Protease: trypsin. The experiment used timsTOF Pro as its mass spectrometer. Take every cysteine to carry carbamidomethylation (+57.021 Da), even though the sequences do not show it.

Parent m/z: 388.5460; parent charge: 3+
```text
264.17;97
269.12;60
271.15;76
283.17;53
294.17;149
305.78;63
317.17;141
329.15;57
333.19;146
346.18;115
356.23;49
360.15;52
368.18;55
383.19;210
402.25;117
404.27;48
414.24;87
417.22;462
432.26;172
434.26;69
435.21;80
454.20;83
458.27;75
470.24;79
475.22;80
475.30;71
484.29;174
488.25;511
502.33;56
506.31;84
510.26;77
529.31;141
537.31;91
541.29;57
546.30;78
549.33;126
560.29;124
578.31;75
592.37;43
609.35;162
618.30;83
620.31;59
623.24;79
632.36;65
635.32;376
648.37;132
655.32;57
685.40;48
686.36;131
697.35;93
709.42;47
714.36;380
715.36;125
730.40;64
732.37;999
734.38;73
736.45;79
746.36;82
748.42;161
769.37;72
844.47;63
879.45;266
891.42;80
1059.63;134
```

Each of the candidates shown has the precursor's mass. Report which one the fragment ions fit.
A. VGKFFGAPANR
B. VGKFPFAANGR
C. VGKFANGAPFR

Chosen: B (VGKFPFAANGR).

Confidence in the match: 0.99
Assignments: {"329.15": "y3-NH3", "333.19": "int GKF", "346.18": "y3", "404.27": "a4", "417.22": "y4", "432.26": "b4", "488.25": "y5", "529.31": "b5", "618.30": "y6-NH3", "635.32": "y6", "715.36": "y7-NH3", "730.40": "b7-NH3", "732.37": "y7", "879.45": "y8"}